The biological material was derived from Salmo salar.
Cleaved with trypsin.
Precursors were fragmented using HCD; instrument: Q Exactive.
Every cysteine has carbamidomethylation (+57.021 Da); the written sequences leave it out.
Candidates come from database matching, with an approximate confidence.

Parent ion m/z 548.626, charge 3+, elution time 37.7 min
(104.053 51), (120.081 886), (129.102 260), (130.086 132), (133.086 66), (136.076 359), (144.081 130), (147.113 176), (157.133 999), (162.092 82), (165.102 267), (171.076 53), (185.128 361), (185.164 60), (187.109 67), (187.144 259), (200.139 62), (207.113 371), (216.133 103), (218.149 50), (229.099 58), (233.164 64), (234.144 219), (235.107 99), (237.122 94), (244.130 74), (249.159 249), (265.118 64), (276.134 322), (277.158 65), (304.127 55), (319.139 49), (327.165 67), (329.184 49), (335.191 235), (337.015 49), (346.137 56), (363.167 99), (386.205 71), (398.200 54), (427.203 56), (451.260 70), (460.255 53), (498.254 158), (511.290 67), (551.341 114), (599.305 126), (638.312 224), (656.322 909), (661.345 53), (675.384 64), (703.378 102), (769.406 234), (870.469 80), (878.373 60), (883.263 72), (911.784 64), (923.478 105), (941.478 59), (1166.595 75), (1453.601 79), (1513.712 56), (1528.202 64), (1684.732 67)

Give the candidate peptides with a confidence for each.
#1 AIFQSGVATLGTYTSK (99%)

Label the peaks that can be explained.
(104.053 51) ?, (120.081 886) F immonium, (129.102 260) y(1)-H2O, (130.086 132) y(1)-NH3, (133.086 66) ?, (136.076 359) Y immonium, (144.081 130) ?, (147.113 176) y(1), (157.133 999) a(2), (162.092 82) ?, (165.102 267) ?, (171.076 53) ?, (185.128 361) b(2), (185.164 60) ?, (187.109 67) ?, (187.144 259) ?, (200.139 62) ?, (207.113 371) ?, (216.133 103) y(2)-H2O, (218.149 50) ?, (229.099 58) ?, (233.164 64) ?, (234.144 219) y(2), (235.107 99) ?, (237.122 94) TY-CO internal, (244.130 74) SGV internal, (249.159 249) ?, (265.118 64) TY internal, (276.134 322) FQ internal, (277.158 65) ?, (304.127 55) ?, (319.139 49) ?, (327.165 67) ?, (329.184 49) GVAT internal, (335.191 235) y(3), (337.015 49) ?, (346.137 56) ?, (363.167 99) FQS internal, (386.205 71) ?, (398.200 54) ?, (427.203 56) ?, (451.260 70) ?, (460.255 53) b(4), (498.254 158) y(4), (511.290 67) ?, (551.341 114) ?, (599.305 126) y(5), (638.312 224) y(6)-H2O, (656.322 909) y(6), (661.345 53) ?, (675.384 64) a(7), (703.378 102) b(7), (769.406 234) y(7), (870.469 80) ?, (878.373 60) ?, (883.263 72) ?, (911.784 64) ?, (923.478 105) y(9)-H2O, (941.478 59) ?, (1166.595 75) y(12)-H2O, (1453.601 79) ?, (1513.712 56) ?, (1528.202 64) ?, (1684.732 67) ?

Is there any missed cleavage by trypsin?
No, none.